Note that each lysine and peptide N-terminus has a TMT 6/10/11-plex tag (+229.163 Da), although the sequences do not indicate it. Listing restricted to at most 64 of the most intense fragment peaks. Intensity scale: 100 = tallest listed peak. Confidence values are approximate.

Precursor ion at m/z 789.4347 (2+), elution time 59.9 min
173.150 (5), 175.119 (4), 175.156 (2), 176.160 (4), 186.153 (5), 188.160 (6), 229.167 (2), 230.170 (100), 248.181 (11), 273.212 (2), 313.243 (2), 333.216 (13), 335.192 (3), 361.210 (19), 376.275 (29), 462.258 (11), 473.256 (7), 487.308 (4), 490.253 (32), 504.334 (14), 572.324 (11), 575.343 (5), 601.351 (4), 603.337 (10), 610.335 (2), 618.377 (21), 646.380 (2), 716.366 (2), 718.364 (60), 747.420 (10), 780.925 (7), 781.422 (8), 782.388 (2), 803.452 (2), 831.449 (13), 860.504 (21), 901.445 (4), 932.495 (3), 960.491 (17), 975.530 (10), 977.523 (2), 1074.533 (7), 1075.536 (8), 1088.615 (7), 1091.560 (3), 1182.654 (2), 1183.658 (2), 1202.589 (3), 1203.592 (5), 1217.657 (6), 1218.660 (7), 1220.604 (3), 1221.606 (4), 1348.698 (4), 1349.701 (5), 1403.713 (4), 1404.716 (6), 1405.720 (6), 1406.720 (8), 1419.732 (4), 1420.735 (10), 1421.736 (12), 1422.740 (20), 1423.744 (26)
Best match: MELDLENQK 99%
Molecular formula: C62[13C]8H118N14[15N]2O22S
Precursor error: +0.8 ppm
Cleavages seen: 8 of 8
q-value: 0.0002
Measured neutral mass: 1576.855 Da
Residues whose order the peaks leave open: none
Labelled peaks: 230.170 [cleaved tag], 718.364 [b4], 490.253 [b2], 376.275 [y1], 860.504 [y5], 618.377 [y3], 361.210 [b1], 960.491 [b6], 504.334 [y2], 831.449 [b5], 333.216 [a1], 462.258 [a2], 747.420 [y4], 603.337 [b3], 975.530 [y6], 1075.536 [b7 M+1], 781.422 [p-NH3^2 M+1], 1088.615 [y7], 780.925 [p-NH3^2], 1074.533 [b7], 1218.660 [y8 M+1], 1217.657 [y8], 575.343 [a3], 601.351 [y3-NH3], 487.308 [y2-NH3], 1202.589 [b8], 932.495 [a6], 803.452 [a5]

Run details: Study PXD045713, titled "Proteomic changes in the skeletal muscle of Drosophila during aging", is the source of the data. The specimen is from Drosophila melanogaster. Recorded for this sample: run type: fraction series; strain: w1118; material: thorax (skeletal muscle), male; mixed conditions: age 1 week and 8 weeks; fraction: 11. The proteins were cleaved with trypsin. Instrument and fragmentation method: Orbitrap Fusion, HCD.